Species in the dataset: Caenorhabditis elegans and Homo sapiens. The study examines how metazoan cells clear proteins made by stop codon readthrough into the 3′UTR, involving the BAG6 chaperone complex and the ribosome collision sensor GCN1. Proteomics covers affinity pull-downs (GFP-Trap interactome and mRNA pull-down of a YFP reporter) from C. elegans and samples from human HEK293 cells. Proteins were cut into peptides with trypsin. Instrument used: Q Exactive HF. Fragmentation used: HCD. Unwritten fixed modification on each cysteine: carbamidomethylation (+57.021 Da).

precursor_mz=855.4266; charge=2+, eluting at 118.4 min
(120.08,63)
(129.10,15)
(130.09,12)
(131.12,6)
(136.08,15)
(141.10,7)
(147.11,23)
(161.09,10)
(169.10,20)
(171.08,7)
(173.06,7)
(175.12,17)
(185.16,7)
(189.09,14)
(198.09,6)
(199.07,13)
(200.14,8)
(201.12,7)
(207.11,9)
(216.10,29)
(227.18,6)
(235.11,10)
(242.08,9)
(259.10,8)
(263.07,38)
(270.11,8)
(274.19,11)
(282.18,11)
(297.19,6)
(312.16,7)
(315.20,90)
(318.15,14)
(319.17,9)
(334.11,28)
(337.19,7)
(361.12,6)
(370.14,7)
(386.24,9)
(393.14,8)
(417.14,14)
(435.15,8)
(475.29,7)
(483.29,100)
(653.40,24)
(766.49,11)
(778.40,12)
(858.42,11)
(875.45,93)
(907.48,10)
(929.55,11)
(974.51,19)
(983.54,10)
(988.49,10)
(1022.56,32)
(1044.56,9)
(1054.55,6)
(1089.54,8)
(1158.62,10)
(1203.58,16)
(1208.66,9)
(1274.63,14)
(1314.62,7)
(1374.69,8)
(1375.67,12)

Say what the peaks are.
147.11 y1 +K; 315.20 y3 +PA; 386.24 y4 +A; 483.29 y5 +P; 653.40 y7 +GI; 766.49 y8 +L; 929.55 y9 +Y; 1158.62 y11 +ND; 1374.69 y13 +SE; 189.09 b2 +TS; 129.10 y1-H2O; 130.09 y1-NH3; 200.14 y2-H2O; 201.12 y2-NH3; 297.19 y3-H2O; 171.08 b2-H2O; 318.15 b3-H2O; 161.09 a2; 141.10 internal-PA-CO; 169.10 internal-PA; 207.11 internal-SF-CO; 235.11 internal-SF; 282.18 internal-IPA; 337.19 internal-PAPA; 393.14 internal-NDY; 120.08 F immonium; 136.08 Y immonium

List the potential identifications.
{"TSFSENDYLGIPAPAK": "99%"}
Apparently also in the isolation window: M(+15.99)DATANDVPPMFEVR (2+), giving 175.12 y1; 263.07 b2; 274.19 y2; 334.11 b3; 778.40 y6; 875.45 y7; 974.51 y8; 1089.54 y9; 1203.58 y10; 1274.63 y11; 1375.67 y12